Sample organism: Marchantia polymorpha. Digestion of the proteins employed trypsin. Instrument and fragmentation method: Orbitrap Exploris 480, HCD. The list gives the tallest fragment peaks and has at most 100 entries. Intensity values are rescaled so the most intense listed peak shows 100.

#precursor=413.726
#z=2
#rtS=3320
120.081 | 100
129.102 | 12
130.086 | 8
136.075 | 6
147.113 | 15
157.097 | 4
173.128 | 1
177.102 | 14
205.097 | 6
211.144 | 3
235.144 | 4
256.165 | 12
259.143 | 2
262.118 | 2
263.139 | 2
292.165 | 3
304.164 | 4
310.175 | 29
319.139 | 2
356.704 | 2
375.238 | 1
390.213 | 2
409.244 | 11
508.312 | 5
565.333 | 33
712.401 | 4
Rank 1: GGFGVVYK
Probability correct: 99%
Also possible: nothing close
Theoretical neutral mass: 825.4385 Da | Backbone bonds with an ion: 6 of 7
Interpreted peaks:
120.081  Imm-F
129.102  y1-H2O
130.086  y1-NH3
136.075  Imm-Y
147.113  y1
157.097  int GV
177.102  int GF-CO
205.097  int GF
235.144  int VY-CO
256.165  int GVV
262.118  b3
263.139  int VY
292.165  y2-H2O
304.164  int FGV
310.175  y2
319.139  b4
356.704  y6^2
409.244  y3
508.312  y4
565.333  y5
712.401  y6